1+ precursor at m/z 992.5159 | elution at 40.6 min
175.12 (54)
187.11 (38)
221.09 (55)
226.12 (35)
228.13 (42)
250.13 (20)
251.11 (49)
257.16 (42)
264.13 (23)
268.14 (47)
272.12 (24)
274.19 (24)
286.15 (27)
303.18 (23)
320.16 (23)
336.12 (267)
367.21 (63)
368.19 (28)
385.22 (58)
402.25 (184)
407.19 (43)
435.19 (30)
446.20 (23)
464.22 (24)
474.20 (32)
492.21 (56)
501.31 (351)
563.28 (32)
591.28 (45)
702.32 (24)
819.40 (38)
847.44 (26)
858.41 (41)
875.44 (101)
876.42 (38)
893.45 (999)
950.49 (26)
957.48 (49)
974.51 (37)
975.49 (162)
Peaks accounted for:
m/z 501.31: y4
m/z 336.12: YGD internal
m/z 402.25: y3
m/z 975.49: precursor-NH3
m/z 875.44: b8
m/z 492.21: b5
m/z 591.28: b6
m/z 858.41: b8-NH3
m/z 819.40: y7-NH3
m/z 974.51: precursor-H2O
m/z 474.20: b5-H2O
m/z 563.28: a6
m/z 435.19: VYGD internal
m/z 847.44: a8
m/z 272.12: GDV internal
m/z 274.19: y2
m/z 464.22: a5
m/z 320.16: b3
Best match: GVYGDVQRV
Estimated confidence: high, 90%
Alternative assignments: VGYGDVQRV [very low, 10%]
These differ by one swap of neighbours.
Monoisotopic mass: 991.5087 Da
Backbone bonds with an ion: 5 of 8
Observed mass: 991.509 Da
Residues the ladder does not order: G1-Y3, G4-D5

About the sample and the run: In terms of species, the sample is from Homo sapiens. No protease was added before measurement. Data acquired on Orbitrap Fusion.